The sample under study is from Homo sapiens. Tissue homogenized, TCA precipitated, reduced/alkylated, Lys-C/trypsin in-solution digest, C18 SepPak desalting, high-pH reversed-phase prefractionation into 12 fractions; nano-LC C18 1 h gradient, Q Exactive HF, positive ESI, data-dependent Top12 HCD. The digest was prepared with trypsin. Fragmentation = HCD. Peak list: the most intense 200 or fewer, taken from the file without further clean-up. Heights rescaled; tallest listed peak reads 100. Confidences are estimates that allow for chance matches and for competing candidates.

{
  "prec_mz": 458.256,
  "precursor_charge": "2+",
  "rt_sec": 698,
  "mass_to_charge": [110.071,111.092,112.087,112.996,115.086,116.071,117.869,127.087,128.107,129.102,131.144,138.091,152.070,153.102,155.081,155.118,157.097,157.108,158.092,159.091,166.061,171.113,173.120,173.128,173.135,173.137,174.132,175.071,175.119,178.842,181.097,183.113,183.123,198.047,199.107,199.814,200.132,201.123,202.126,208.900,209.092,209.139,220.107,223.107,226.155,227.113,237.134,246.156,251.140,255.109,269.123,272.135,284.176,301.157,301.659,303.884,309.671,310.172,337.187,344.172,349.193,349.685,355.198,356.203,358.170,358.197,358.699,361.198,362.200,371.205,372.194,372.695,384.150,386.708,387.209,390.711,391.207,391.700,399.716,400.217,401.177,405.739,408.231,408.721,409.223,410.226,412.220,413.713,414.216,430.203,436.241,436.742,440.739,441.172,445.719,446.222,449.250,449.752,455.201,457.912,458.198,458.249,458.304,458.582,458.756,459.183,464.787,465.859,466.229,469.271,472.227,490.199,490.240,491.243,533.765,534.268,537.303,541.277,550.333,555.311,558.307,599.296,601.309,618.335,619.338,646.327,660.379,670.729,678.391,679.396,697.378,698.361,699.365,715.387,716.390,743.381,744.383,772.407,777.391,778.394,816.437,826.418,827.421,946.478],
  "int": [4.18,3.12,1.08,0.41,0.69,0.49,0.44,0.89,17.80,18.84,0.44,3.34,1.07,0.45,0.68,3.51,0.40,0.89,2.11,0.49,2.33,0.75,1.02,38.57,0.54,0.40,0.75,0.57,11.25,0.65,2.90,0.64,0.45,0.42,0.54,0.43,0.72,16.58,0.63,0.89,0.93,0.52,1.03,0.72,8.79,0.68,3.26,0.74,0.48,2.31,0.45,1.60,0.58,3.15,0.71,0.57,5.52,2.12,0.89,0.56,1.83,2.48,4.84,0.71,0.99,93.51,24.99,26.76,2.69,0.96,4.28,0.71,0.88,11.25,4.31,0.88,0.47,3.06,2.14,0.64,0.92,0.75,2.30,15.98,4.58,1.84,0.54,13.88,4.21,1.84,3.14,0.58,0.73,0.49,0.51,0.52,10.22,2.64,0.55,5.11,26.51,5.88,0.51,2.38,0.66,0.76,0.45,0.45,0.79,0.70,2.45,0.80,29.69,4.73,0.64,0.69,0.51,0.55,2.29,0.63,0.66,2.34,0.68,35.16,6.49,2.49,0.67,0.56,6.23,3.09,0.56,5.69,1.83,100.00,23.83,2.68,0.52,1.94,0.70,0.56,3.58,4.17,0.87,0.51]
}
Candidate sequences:
  VTPKEWR, probability 99%
PTMs: none; Chemical formula: C42H66N12O11; Calculated mass: 914.4974 Da; Backbone bonds with an ion: 6 of 6; Source protein: Cytochrome c oxidase subunit 7B, mitochondrial (COX7B, P24311); Taxon: Homo sapiens; Neutral mass: 914.497 Da; Residues whose order the peaks leave open: none
Fragment assignments: 175.119 (y1) | 361.198 (y2) | 490.240 (y3) | 618.335 (y4) | 309.671 (y4^2+) | 715.387 (y5) | 358.197 (y5^2+) | 816.437 (y6) | 408.721 (y6^2+) | 201.123 (b2) | 555.311 (b5) | 157.108 (y1-H2O) | 158.092 (y1-NH3) | 344.172 (y2-NH3) | 472.227 (y3-H2O) | 601.309 (y4-NH3) | 301.157 (y4-NH3^2+) | 697.378 (y5-H2O) | 698.361 (y5-NH3) | 349.193 (y5-H2O^2+) | 349.685 (y5-NH3^2+) | 399.716 (y6-H2O^2+) | 183.113 (b2-H2O) | 537.303 (b5-H2O) | 173.128 (a2) | 449.250 (parent-H2O^2+) | 171.113 (internal TP-CO) | 181.097 (internal TP-H2O) | 199.107 (internal TP) | 226.155 (internal PK) | 337.187 (internal PKE-H2O) | 355.198 (internal PKE) | 541.277 (internal PKEW) | 112.087 (imm(R-NH3)) | 159.091 (imm(W)) | 174.132 (a2 iso1) | 202.126 (b2 iso1) | 301.659 (y4-NH3^2+ iso1) | 310.172 (y4^2+ iso1) | 356.203 (internal PKE iso1) | 358.699 (y5^2+ iso1) | 362.200 (y2 iso1) | 400.217 (y6-H2O^2+ iso1) | 409.223 (y6^2+ iso1) | 449.752 (parent-H2O^2+ iso1) | 491.243 (y3 iso1) | 619.338 (y4 iso1) | 699.365 (y5-NH3 iso1) | 716.390 (y5 iso1)